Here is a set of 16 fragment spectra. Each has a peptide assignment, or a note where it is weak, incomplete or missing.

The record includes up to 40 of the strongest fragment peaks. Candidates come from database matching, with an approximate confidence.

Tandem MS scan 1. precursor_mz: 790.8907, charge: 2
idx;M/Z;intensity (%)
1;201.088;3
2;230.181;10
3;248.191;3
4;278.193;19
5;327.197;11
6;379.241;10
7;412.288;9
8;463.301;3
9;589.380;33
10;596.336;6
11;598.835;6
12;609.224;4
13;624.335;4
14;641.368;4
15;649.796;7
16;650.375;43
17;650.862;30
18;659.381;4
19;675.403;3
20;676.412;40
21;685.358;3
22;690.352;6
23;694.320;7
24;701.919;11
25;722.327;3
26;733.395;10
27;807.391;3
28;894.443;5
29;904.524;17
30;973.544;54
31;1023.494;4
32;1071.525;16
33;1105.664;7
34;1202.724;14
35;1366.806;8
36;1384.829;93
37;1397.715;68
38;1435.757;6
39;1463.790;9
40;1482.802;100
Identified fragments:
278.193: y2 +PR(+6.02)
379.241: y3 +T
589.380: y5 +PL
676.412: y6 +S
904.524: y8 +DI
1071.525: y9 +S(+79.97)
659.381: y6-NH3
973.544: y9-H3PO4
1105.664: y10-H3PO4
1202.724: y11-H3PO4
685.358: y12-H3PO4^2+
412.288: b4-H3PO4
694.320: b6-H3PO4
Interpretation: LS(+79.97)PK(+4.03)S(+79.97)DISPLTPR(+6.02) - 99%
Elemental formula: C56[13C]6H105[2H]4N17O26P2; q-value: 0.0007; Observed mass: 1579.767 Da

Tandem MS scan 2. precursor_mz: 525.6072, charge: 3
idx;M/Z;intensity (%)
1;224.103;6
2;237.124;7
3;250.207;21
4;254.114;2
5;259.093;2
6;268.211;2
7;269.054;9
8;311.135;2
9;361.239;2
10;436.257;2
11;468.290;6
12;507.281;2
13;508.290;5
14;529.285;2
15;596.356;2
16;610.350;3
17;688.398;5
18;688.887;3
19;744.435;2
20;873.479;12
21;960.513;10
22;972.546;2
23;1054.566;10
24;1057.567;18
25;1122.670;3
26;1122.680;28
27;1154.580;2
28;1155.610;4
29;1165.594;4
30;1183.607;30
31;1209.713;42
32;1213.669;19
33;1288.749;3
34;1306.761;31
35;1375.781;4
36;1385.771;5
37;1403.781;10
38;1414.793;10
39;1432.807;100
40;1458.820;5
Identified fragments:
250.207: y2 +VK(+4.03)
508.290: y4 +EE
1122.680: y9
1209.713: y10 +S
1306.761: y11 +P
436.257: y11^3+
269.054: b2 +TS(+79.97)
361.239: y3-H2O
596.356: y10-H2O^2+
1288.749: y11-H2O
1375.781: y12-H3PO4
688.398: y12-H3PO4^2+
744.435: internal-PIR(+6.02)IEE
Interpretation: TS(+79.97)PSPIR(+6.02)IEEEVK(+4.03) - 45%; or TSPS(+79.97)PIR(+6.02)IEEEVK(+4.03) - 25%; or anything else - 30%
Same sequence; the site is what is uncertain.
Observed mass: 1573.800 Da

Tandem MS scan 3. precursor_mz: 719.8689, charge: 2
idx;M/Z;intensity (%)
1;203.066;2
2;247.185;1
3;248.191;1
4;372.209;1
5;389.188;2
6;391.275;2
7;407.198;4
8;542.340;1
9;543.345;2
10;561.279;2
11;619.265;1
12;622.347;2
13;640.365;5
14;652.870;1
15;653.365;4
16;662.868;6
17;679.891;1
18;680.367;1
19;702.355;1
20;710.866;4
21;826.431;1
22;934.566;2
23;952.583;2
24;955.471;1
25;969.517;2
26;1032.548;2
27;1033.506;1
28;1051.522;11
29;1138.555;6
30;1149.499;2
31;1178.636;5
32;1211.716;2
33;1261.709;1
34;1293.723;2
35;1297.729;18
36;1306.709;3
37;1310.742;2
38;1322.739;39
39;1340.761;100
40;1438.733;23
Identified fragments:
391.275: y3 +PIR(+6.02)
1032.548: y8
407.198: b3 +ER(+6.02)D
934.566: y8-H3PO4
1211.716: y10-H3PO4
389.188: b3-H2O
710.866: prec-H2O^2+
1438.733: prec
Interpretation: ER(+6.02)DQR(+6.02)PSS(+79.97)PIR(+6.02) - 45%; or ER(+6.02)DQR(+6.02)PS(+79.97)SPIR(+6.02) - 10%; or anything else - 45%
Same sequence; the site is what is uncertain.
Observed mass: 1437.723 Da

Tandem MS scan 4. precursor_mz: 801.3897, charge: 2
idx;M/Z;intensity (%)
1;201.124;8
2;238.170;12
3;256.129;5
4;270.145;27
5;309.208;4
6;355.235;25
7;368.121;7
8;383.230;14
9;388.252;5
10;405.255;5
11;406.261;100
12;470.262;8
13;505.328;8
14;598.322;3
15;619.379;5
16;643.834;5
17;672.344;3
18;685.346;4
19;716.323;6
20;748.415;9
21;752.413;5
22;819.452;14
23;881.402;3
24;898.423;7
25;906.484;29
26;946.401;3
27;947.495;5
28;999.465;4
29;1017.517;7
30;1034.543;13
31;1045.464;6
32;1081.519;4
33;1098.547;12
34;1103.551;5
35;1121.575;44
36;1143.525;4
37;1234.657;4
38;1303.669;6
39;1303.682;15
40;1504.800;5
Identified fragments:
238.170: y2 +SK(+4.03)
309.208: y3 +A
406.261: y4 +P
505.328: y5 +V
748.415: y7 +EN
819.452: y8 +A
906.484: y9 +S
1034.543: y10 +Q
1121.575: y11 +S
1234.657: y12 +L
201.124: b2 +SI
368.121: b3 +S(+79.97)
388.252: y4-H2O
1017.517: y10-NH3
1303.682: y13-H3PO4
270.145: b3-H3PO4
383.230: b4-H3PO4
470.262: b5-H3PO4
598.322: b6-H3PO4
685.346: b7-H3PO4
1098.547: b11-H3PO4
256.129: internal-PAS
Interpretation: SIS(+79.97)LSQSAENVPASK(+4.03) - 98%
Elemental formula: C63H105[2H]4N18O28P; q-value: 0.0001; Observed mass: 1600.765 Da

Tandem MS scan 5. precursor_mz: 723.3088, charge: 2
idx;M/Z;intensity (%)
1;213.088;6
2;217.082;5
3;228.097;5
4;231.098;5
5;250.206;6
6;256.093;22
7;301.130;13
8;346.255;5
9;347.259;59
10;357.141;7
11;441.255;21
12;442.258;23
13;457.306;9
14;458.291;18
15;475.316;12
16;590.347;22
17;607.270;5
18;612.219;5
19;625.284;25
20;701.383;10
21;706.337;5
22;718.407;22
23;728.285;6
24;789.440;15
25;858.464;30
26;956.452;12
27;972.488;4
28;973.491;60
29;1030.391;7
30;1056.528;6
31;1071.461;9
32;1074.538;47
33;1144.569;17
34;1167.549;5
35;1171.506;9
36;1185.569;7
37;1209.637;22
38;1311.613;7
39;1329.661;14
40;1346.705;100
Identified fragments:
250.206: y2 +VK(+4.03)
347.259: y3 +P
475.316: y4 +Q
590.347: y5 +D
718.407: y6 +Q
789.440: y7 +A
956.452: y8 +S(+79.97)
1071.461: y9 +D
457.306: y4-H2O
458.291: y4-NH3
701.383: y6-NH3
858.464: y8-H3PO4
973.491: y9-H3PO4
1074.538: y10-H3PO4
256.093: b3-H2O
357.141: b4-H2O
213.088: internal-ET-H2O
217.082: internal-SE
231.098: internal-ET
Interpretation: GSETDS(+79.97)AQDQPVK(+4.03) - 99%
Elemental formula: C54H85[2H]4N16O28P; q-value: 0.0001; Observed mass: 1444.603 Da

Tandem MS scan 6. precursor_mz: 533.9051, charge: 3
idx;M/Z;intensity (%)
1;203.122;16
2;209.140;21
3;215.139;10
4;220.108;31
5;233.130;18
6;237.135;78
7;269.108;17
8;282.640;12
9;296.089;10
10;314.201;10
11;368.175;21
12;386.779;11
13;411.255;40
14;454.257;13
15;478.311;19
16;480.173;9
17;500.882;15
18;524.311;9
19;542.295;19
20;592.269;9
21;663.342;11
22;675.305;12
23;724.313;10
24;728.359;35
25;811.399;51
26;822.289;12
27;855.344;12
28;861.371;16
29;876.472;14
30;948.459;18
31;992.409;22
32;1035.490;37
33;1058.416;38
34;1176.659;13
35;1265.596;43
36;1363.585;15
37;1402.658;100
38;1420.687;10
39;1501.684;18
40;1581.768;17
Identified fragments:
314.201: y2 +YK(+4.03)
411.255: y3 +P
542.295: y4 +M
728.359: y6 +GE
1363.585: y11
500.882: y12^3+ +H
237.135: b2 +VH
368.175: b3 +M
1058.416: b9
811.399: y7-H3PO4
948.459: y8-H3PO4
1035.490: y9-H3PO4
1265.596: y11-H3PO4
1402.658: y12-H3PO4
209.140: a2
269.108: internal-HM
Interpretation: VHMVSHT(+79.97)GEMPYK(+4.03) - 90%; or VHMVS(+79.97)HTGEMPYK(+4.03) - 10%
Same sequence; the site is what is uncertain.
Elemental formula: C66H99[2H]4N18O22PS2; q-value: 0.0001; Observed mass: 1598.693 Da

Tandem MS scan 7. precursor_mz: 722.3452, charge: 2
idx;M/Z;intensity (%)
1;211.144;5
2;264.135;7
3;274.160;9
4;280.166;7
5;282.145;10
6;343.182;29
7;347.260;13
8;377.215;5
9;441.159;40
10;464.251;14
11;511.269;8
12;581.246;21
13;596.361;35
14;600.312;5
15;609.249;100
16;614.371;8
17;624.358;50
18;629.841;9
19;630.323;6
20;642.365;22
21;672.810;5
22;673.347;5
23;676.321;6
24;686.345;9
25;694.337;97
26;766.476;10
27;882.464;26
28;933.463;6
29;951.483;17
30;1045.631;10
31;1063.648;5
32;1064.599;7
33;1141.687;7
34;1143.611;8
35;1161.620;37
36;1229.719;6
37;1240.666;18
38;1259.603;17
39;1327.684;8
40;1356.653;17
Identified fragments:
347.260: y3 +PVK(+4.03)
686.345: y6 +GTT(+79.97)
882.464: y8 +PV
1259.603: y11 +PLS(+79.97)
1356.653: y12 +P
282.145: b3 +SPP
951.483: y9-H3PO4
1161.620: y11-H3PO4
629.841: y12-H3PO4^2+
264.135: b3-H2O
377.215: b4-H2O
464.251: b5-H3PO4
Interpretation: SPPLS(+79.97)PVGTT(+79.97)PVK(+4.03) - 75%; or SPPLS(+79.97)PVGT(+79.97)TPVK(+4.03) - 20%
Same sequence; the site is what is uncertain.
Observed mass: 1442.676 Da

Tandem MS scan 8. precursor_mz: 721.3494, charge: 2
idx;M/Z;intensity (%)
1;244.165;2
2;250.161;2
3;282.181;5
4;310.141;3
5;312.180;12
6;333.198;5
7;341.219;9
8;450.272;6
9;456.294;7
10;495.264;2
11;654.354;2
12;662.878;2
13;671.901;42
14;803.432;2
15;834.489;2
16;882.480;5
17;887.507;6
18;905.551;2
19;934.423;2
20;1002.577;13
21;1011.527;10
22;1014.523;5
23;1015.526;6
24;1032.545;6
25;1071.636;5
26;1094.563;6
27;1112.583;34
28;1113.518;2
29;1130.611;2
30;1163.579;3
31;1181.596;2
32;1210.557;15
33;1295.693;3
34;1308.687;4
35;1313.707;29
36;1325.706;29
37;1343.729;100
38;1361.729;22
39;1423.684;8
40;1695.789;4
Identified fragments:
312.180: y2 +MR(+6.02)
882.480: y8
1011.527: y9 +E
250.161: b2 +R(+6.02)S
1094.563: y10-H3PO4
1181.596: y11-H3PO4
333.198: b3-H3PO4
1032.545: b10-H3PO4
1163.579: b11-H3PO4
Interpretation: R(+6.02)ST(+79.97)ETGIAVEMR(+6.02) - 65%; or R(+6.02)S(+79.97)TETGIAVEMR(+6.02) - 10%; or R(+6.02)S(+79.97)TETGLAVEMR(+6.02) - 10%
Observed mass: 1440.684 Da

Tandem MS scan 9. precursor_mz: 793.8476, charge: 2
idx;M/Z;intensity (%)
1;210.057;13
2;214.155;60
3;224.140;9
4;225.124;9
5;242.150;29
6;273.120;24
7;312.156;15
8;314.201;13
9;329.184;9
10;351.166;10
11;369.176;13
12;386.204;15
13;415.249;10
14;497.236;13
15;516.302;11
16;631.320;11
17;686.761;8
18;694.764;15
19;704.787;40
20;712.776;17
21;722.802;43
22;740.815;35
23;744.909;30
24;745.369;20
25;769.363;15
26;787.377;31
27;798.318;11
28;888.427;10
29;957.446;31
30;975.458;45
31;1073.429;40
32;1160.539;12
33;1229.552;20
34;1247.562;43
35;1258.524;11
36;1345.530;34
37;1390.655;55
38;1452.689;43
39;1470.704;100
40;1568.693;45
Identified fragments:
314.201: y2 +YK(+4.03)
415.249: y3 +T
516.302: y4 +T
631.320: y5 +D
798.318: y6 +S(+79.97)
1073.429: y9 +STS
1258.524: y11 +GQ
1345.530: y12 +S
242.150: b2 +QL
329.184: b3 +S
386.204: b4 +G
787.377: y7-H3PO4
888.427: y8-H3PO4
975.458: y9-H3PO4
1160.539: y11-H3PO4
1247.562: y12-H3PO4
224.140: b2-H2O
225.124: b2-NH3
312.156: b3-NH3
369.176: b4-NH3
497.236: b5-NH3
214.155: a2
273.120: internal-SGQ
Interpretation: QLSGQSTSS(+79.97)DTTYK(+4.03) - 70%; or QLSGQSTS(+79.97)SDTTYK(+4.03) - 25%
Same sequence; the site is what is uncertain.
Observed mass: 1585.681 Da

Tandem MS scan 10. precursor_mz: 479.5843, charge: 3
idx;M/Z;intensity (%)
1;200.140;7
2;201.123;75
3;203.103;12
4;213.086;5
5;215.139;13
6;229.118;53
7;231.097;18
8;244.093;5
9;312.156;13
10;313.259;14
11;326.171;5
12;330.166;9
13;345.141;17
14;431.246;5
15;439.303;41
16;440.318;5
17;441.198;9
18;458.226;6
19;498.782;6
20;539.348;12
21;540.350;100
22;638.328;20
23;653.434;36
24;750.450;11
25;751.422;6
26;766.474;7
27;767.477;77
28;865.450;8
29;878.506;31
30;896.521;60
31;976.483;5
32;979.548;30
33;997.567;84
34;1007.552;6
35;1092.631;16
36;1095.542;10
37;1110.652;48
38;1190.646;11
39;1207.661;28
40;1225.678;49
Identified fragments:
313.259: y2 +K(+4.03)R(+6.02)
638.328: y5 +TGS(+79.97)
751.422: y6 +L
865.450: y7 +N
1095.542: y9 +TE
229.118: b2 +LD
439.303: y4-H3PO4
540.350: y5-H3PO4
653.434: y6-H3PO4
767.477: y7-H3PO4
896.521: y8-H3PO4
976.483: y8-H2O
997.567: y9-H3PO4
1110.652: y10-H3PO4
1225.678: y11-H3PO4
201.123: a2
203.103: internal-TE-CO
213.086: internal-TE-H2O
215.139: internal-LT
231.097: internal-TE
244.093: internal-EN
312.156: internal-DLT-H2O
330.166: internal-DLT
345.141: internal-TEN
458.226: internal-LTEN
Interpretation: LDLTENLTGS(+79.97)K(+4.03)R(+6.02) - 98%
Elemental formula: C50[13C]6H96[2H]4N17O24P; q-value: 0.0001; Observed mass: 1435.731 Da

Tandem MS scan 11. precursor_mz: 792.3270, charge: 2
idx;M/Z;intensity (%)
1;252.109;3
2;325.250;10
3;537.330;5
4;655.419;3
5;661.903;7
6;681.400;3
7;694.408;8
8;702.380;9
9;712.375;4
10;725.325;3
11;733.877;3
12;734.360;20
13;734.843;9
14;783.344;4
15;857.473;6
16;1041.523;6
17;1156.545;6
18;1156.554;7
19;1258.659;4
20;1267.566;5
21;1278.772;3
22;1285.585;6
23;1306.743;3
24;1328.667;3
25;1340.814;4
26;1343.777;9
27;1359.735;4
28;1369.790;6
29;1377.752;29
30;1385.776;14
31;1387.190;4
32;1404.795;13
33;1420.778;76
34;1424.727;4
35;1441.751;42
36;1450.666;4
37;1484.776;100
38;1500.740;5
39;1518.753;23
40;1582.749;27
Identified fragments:
655.419: y5
857.473: y7 +SD
1041.523: y9-H3PO4
1156.545: y10-H3PO4
1285.585: y11-H3PO4
Interpretation: EAEDS(+79.97)DSDDNIK(+4.03)R(+6.02) - 90%
Elemental formula: C51[13C]6H89[2H]4N18O32P; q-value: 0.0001; Observed mass: 1582.639 Da

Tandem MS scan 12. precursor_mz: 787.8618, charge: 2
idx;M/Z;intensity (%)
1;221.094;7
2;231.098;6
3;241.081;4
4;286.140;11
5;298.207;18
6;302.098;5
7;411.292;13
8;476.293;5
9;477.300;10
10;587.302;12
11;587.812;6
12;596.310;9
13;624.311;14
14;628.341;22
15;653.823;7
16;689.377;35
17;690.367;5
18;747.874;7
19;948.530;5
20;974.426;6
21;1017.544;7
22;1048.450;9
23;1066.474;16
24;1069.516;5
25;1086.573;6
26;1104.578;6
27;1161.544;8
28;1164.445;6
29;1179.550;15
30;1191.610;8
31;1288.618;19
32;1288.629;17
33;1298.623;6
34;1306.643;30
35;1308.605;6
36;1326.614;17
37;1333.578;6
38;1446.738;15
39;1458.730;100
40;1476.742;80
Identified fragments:
298.207: y2 +FK(+4.03)
411.292: y3 +L
948.530: y7
286.140: b3 +AVD
1164.445: b10
1017.544: y8-H3PO4
1104.578: y9-H3PO4
1191.610: y10-H3PO4
596.310: y10-H3PO4^2+
1306.643: y11-H3PO4
653.823: y11-H3PO4^2+
1066.474: b10-H3PO4
1179.550: b11-H3PO4
1326.614: b12-H3PO4
Interpretation: AVDSSS(+79.97)MR(+6.02)EDLFK(+4.03) - 80%; or AVDSS(+79.97)SMR(+6.02)EDLFK(+4.03) - 10%; or AVDS(+79.97)SSMR(+6.02)EDLFK(+4.03) - 5%
Same sequence; the site is what is uncertain.
Observed mass: 1573.709 Da

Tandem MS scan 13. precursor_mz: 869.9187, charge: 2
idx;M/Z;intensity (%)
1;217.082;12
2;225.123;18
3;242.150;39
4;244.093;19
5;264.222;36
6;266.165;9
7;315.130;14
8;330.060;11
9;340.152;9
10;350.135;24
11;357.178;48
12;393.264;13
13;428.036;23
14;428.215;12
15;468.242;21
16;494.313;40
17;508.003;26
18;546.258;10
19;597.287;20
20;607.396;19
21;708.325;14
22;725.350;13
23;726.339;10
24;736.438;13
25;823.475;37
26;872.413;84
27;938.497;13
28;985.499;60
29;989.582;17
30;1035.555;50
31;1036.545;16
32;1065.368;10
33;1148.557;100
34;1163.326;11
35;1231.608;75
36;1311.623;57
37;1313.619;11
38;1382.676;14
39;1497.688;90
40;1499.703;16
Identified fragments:
266.165: y2 +DK(+4.03)
468.242: y4 +MA
597.287: y5 +E
725.350: y6 +Q
872.413: y7 +F
985.499: y8 +I
1148.557: y9 +Y
1311.623: y10 +Y
1382.676: y11 +A
1497.688: y12 +D
242.150: b2 +LQ
357.178: b3 +D
428.215: b4 +A
708.325: y6-NH3
225.123: b2-NH3
340.152: b3-NH3
244.093: internal-QD
315.130: internal-QDA
350.135: internal-DAY
Interpretation: LQDAYYIFQEMADK(+4.03) - 99%
Elemental formula: C79H111[2H]4N17O25S; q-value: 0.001; Observed mass: 1737.823 Da

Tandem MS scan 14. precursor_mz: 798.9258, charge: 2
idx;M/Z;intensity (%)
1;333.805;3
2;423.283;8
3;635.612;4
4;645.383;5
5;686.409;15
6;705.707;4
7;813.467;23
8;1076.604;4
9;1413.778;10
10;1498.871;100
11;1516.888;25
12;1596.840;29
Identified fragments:
645.383: y7
813.467: y9 +PA
423.283: b3 +LFR(+6.02)
1076.604: y12-H3PO4
686.409: b6-H3PO4
1596.840: prec
Interpretation: LFR(+6.02)PPS(+79.97)PAPAAPGAR(+6.02) - 60%; or anything else - 40%
Observed mass: 1595.837 Da

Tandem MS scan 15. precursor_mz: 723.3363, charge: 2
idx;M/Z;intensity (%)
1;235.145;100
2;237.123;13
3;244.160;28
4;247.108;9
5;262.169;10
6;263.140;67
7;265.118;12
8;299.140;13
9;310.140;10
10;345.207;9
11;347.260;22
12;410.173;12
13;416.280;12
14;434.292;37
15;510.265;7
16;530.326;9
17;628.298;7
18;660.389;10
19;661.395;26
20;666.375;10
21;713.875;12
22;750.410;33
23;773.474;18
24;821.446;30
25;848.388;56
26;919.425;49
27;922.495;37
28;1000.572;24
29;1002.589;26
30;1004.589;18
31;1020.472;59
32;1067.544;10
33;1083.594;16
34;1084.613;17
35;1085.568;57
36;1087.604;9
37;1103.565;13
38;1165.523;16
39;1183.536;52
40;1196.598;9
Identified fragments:
347.260: y3 +PVK(+4.03)
628.298: y5 +NS(+79.97)
848.388: y7 +GY
919.425: y8 +A
1020.472: y9 +T
1183.536: y10 +Y
263.140: b2 +VY
416.280: y4-H3PO4
530.326: y5-H3PO4
750.410: y7-H3PO4
821.446: y8-H3PO4
922.495: y9-H3PO4
1085.568: y10-H3PO4
1165.523: y10-H2O
235.145: a2
237.123: internal-YT-CO
247.108: internal-YT-H2O
265.118: internal-YT
Interpretation: VYYTAGYNS(+79.97)PVK(+4.03) - 99%
Elemental formula: C64H89[2H]4N14O22P; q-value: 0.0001; Observed mass: 1444.658 Da

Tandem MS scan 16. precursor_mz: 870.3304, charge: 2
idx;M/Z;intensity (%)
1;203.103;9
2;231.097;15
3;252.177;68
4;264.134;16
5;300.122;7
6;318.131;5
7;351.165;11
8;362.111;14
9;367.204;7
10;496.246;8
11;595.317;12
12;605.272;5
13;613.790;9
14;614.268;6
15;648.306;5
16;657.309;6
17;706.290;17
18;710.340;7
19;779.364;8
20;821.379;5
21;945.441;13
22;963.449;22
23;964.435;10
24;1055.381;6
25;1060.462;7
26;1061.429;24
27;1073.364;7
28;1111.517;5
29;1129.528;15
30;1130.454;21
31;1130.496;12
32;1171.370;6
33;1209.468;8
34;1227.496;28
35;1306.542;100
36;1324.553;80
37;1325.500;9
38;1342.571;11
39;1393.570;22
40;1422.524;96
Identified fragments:
252.177: y2 +AR(+6.02)
367.204: y3 +D
496.246: y4 +E
595.317: y5 +V
710.340: y6 +D
1061.429: y9 +PSS(+79.97)
1422.524: y12 +PPS(+79.97)
231.097: b2 +TE
318.131: b3 +S
779.364: y7-H3PO4
963.449: y9-H3PO4
1130.454: y10-H3PO4
1227.496: y11-H3PO4
1324.553: y12-H3PO4
706.290: y13-H3PO4^2+
300.122: b3-H2O
203.103: a2
362.111: internal-PPS(+79.97)
Interpretation: TESPPS(+79.97)PSS(+79.97)DVEDAR(+6.02) - 90%; or TESPPS(+79.97)PS(+79.97)SDVEDAR(+6.02) - 10%
Same sequence; the site is what is uncertain.
Elemental formula: C57[13C]6H102N18O35P2; Observed mass: 1738.646 Da

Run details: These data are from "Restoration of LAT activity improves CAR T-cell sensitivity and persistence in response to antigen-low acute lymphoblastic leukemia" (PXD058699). The sample was sourced from Homo sapiens. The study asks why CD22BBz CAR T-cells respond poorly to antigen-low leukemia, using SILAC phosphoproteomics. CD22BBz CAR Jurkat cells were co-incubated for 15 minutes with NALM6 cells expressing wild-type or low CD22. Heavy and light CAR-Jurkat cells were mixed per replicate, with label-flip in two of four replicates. Protease: trypsin. These spectra were measured on Q Exactive HF-X. The software merged each recognised isotope cluster into one peak at charge 1.